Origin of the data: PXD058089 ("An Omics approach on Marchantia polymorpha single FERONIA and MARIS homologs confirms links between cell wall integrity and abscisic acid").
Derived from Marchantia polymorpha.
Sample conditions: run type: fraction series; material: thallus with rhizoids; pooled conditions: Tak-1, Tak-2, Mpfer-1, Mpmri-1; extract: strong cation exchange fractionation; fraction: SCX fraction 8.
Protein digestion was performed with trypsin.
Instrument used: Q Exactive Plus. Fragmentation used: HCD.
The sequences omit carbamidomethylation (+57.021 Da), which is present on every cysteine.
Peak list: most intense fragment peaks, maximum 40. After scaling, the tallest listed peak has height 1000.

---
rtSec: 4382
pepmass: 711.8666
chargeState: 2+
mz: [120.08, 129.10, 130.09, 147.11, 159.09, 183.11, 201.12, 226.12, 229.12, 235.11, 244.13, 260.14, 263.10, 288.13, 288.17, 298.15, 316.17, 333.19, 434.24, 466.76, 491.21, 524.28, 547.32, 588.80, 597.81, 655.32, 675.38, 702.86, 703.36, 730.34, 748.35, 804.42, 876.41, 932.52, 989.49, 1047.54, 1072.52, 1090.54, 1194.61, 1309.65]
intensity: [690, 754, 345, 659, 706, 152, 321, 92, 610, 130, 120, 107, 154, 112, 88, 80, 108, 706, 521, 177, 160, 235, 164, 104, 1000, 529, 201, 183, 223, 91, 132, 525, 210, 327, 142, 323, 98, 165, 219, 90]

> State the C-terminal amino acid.
It is lysine (K).

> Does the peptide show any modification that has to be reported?
The answer is no.

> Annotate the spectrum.
- F immonium, 120.08
- y1-H2O, 129.10
- y1-NH3, 130.09
- y1, 147.11
- W immonium, 159.09
- a2, 201.12
- b2, 229.12
- internal DF-CO, 235.11
- internal DK, 244.13
- internal TW-CO, 260.14
- internal DF, 263.10
- internal TW, 288.13
- y2-NH3, 316.17
- y2, 333.19
- y3, 434.24
- y7++, 466.76
- b4, 491.21
- y8++, 524.28
- y4, 547.32
- y9-H2O++, 588.80
- y9++, 597.81
- y10++, 655.32
- y5, 675.38
- parent-H2O++, 702.86
- parent-H2O++ iso1, 703.36
- b6-H2O, 730.34
- b6, 748.35
- y6, 804.42
- b7, 876.41
- y7, 932.52
- b8, 989.49
- y8, 1047.54
- b9-H2O, 1072.52
- b9, 1090.54
- y9, 1194.61
- y10, 1309.65

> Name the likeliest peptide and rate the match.
LDFDKEQITWK, 99%

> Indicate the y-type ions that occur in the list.
y1, y2, y3, y4, y5, y6, y7, y8, y9 and y10.